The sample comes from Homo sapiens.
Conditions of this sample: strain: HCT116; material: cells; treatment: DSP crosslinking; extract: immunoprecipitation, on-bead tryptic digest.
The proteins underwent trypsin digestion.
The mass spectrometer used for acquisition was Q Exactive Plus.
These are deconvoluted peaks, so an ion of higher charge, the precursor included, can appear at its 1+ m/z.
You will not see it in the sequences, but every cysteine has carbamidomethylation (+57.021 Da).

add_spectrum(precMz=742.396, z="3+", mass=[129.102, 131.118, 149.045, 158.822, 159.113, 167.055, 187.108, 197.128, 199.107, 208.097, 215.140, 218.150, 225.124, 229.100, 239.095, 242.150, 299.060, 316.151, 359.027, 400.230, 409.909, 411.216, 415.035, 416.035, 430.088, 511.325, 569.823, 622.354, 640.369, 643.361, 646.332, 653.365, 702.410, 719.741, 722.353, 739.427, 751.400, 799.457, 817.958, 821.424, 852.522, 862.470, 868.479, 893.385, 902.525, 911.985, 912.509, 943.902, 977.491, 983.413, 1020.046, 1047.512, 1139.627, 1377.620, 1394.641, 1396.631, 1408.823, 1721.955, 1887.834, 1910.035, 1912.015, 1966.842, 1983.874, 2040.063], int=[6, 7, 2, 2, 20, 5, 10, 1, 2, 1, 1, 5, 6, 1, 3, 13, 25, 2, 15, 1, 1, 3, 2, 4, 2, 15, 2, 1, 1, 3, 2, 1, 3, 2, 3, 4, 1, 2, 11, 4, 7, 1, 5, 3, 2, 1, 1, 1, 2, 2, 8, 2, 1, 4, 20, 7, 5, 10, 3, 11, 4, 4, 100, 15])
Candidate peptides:
  SVESTSPEPSKIMLVEPPVAK (99%)
Modifications: none
Chemical formula: C98H165N23O33S
Calculated monoisotopic mass: 2224.1661 Da
Matched intensity: 27%
Backbone bonds with an ion: 10 of 20
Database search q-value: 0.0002
Organism: Homo sapiens
Observed mass: 2224.166 Da
Residues the ladder does not order: S1-V2, S4-T5, P7-E8, P9-M13, L14-V15, A20-K21
Peak annotations: y1-H2O at 129.10, y3^2+ at 159.11, b2 at 187.11, y2 at 218.15, b3 at 316.15, y5 at 511.33, y6-H2O at 622.35, y6 at 640.37, y15^2+ at 817.96, y8 at 852.52, y19^2+ at 1020.05, y13 at 1408.82, y16 at 1721.96, y18 at 1910.04